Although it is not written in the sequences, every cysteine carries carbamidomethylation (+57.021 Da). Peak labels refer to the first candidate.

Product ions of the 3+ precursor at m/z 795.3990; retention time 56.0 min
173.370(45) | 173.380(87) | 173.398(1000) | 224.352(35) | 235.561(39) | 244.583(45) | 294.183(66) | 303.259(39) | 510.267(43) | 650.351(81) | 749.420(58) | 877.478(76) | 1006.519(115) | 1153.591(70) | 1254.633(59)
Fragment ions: 294.183 is y2 +FK | 650.351 is y5 +DQL | 749.420 is y6 +V | 877.478 is y7 +Q | 1006.519 is y8 +E | 1153.591 is y9 +F | 1254.633 is y10 +T
Proposed peptides:
#1 VQNVMQTSIETFEQVDQLFK [0.90]
Modifications: none
Mass error: +0.9 ppm
Matched intensity: 28%
Source protein: Chromosomal replication initiator protein DnaA (dnaA1, A0A0D8FTJ1)
Residues: 437-456
Neutral mass: 2383.175 Da

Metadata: Sample: Ferrimicrobium acidiphilum DSM 19497. Sample conditions: run type: fraction series; strain: DSM 19497; material: cells; fraction: basic reverse phase fraction 02. Digestion protease: trypsin. Acquired on Orbitrap Fusion with HCD.